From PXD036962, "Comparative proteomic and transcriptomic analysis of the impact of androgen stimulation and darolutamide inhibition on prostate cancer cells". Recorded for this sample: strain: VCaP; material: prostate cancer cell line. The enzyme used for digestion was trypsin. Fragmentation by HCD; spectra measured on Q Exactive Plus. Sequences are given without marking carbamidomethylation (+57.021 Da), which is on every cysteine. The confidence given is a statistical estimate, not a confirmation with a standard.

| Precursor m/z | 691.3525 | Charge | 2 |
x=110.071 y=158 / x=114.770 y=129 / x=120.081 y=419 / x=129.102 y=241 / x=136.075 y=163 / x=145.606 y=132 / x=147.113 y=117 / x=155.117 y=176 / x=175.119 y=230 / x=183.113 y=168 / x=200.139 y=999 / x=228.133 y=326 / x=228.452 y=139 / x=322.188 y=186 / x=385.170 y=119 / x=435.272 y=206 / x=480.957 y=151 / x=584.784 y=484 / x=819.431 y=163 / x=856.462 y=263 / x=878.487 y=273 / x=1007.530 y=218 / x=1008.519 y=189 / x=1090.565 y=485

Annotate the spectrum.
175.119 is y1 +R; 322.188 is y2 +F; 435.272 is y3 +L; 878.487 is y7; 1007.530 is y8 +E; 228.133 is b2 +NI; 1090.565 is y9-CH4SO; 200.139 is a2; 120.081 is immonium F

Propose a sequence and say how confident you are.
NIM[Oxidation]EAMLQLFR (prob. 99%)